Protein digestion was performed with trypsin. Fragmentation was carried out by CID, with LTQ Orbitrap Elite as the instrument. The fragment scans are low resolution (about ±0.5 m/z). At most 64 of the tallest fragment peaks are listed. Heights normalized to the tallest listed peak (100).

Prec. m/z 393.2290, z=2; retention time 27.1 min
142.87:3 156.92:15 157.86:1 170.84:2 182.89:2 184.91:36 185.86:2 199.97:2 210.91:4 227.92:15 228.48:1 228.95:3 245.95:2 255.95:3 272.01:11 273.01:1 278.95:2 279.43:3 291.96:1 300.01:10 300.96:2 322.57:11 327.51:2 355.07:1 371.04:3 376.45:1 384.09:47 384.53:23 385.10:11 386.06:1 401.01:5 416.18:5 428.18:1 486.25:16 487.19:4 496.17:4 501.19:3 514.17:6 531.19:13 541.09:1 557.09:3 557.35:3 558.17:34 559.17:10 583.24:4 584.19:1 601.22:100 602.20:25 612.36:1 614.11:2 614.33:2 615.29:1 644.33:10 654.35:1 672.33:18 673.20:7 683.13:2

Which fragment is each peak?
m/z 156.92: a2 or y1-H2O
m/z 184.91: b2
m/z 272.01: y2 or a3
m/z 300.01: b3
m/z 384.09: precursor-H2O++
m/z 385.10: y3
m/z 386.06: y3 isotope
m/z 401.01: b4
m/z 486.25: y4
m/z 487.19: y4 isotope
m/z 496.17: b5-H2O
m/z 514.17: b5
m/z 601.22: y5
m/z 602.20: y5 isotope
m/z 672.33: y6
m/z 673.20: y6 isotope

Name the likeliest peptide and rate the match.
#1 IADTIPR (almost certain)

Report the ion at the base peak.
mz=601.22; ion=y5; description=the last 5 residues (DTIPR), charge 1+

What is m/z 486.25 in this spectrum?
m/z 486.25, ion y4, the last 4 residues (TIPR), charge 1+.

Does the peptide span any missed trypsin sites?
Zero missed sites.

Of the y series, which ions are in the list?
y3, y4, y5 and y6.